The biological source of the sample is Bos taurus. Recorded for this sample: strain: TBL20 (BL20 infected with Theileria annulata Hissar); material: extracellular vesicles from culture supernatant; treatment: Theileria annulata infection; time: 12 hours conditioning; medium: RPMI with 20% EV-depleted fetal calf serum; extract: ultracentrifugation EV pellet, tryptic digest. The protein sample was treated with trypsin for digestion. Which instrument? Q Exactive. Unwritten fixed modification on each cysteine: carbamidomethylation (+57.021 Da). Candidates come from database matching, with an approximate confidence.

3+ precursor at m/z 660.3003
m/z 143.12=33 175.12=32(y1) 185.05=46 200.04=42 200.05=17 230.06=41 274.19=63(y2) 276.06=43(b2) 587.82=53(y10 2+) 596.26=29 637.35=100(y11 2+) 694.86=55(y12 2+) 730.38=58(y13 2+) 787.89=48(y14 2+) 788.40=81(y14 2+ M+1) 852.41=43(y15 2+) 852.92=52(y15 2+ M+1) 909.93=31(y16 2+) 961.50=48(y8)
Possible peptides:
  CDEDADVGRPQVFSEVR (confidence 0.99)
Molecular formula: C81H127N25O31S; Mass error: -3.0 ppm; Explained intensity: 77%; Bonds covered: 10 of 16; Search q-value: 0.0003; Precursor neutral mass: 1977.879 Da; Residues whose order the peaks leave open: G8-R9, P10-E15